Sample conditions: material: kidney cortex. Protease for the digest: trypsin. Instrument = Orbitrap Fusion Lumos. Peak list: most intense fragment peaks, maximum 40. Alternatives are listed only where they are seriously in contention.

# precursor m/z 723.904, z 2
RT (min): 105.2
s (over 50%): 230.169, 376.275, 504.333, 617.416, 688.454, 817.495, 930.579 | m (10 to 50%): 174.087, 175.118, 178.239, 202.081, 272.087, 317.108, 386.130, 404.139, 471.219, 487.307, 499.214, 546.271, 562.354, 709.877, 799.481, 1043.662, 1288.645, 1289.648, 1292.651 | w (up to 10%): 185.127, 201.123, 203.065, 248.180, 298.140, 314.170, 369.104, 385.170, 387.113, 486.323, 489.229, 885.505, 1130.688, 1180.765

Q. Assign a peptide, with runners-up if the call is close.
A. NSDSILEAIQK(tmt) - confident

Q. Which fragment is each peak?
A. 174.09 a_2 | 185.13 AI internal | 201.12 SI internal | 202.08 b_2 | 203.07 SD internal | 230.17 whole tag | 314.17 LEA internal | 317.11 b_3 | 376.28 y_1 | 386.13 b_4-H2O | 387.11 b_4-NH3 | 404.14 b_4 | 486.32 y_2-H2O | 487.31 y_2-NH3 | 499.21 b_5-H2O | 504.33 y_2 | 617.42 y_3 | 688.45 y_4 | 799.48 y_5-H2O | 817.50 y_5 | 930.58 y_6 | 1043.66 y_7 | 1130.69 y_8